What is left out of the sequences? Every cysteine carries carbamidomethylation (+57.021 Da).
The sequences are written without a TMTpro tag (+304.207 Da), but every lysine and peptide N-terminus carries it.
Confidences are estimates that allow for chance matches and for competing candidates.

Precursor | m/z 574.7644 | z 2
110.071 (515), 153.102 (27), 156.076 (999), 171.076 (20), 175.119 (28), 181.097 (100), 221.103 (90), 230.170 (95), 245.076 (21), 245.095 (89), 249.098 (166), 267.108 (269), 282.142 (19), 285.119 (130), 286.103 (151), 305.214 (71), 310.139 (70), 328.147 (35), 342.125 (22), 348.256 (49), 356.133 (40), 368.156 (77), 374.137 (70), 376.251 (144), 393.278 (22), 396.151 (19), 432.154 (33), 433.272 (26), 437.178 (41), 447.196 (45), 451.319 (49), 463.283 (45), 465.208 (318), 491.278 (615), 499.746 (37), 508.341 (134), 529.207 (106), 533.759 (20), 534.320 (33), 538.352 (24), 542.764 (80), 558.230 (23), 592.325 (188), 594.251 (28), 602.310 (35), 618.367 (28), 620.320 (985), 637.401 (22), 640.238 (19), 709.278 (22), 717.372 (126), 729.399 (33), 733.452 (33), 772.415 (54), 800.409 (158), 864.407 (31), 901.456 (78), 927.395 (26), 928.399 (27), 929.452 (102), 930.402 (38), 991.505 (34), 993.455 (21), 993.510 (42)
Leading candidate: ADEPM[+15.9949]EH [secure, 99%]
PTMs: oxidation on M5
Elemental formula: C41[13C]7H74N10[15N]2O18S
Precursor error: +0.2 ppm
Cleavages seen: 6 of 6
Protein match: Proteasome subunit alpha type-1 (Psma1, Q9R1P4)
Protein positions: 257-263
Neutral mass: 1147.514 Da
Residues whose order the peaks leave open: none
Annotated peaks: 110.071 [immonium H] | 156.076 [y1] | 245.076 [int. DE] | 245.095 [int. PM[+15.9949]] | 267.108 [y2-H2O] | 285.119 [y2] | 305.214 [cleaved tag] | 348.256 [a1] | 368.156 [y3-CH4SO] | 374.137 [int. EPM[+15.9949]] | 376.251 [b1] | 432.154 [y3] | 463.283 [a2] | 465.208 [y4-CH4SO] | 491.278 [b2] | 529.207 [y4] | 542.764 [precursor-CH4SO++] | 592.325 [a3] | 594.251 [y5-CH4SO] | 602.310 [b3-H2O] | 620.320 [b3] | 640.238 [y5-H2O] | 709.278 [y6-CH4SO] | 717.372 [b4] | 800.409 [b5-CH4SO] | 864.407 [b5] | 929.452 [b6-CH4SO] | 993.455 [b6]

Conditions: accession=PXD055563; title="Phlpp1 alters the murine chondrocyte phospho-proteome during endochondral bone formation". Origin (species): Mus musculus. Conditions of this sample: material: chondrocytes; extract: total protein (unenriched); fraction: 12. Cleaved with trypsin. Acquisition instrument: Orbitrap Fusion Lumos.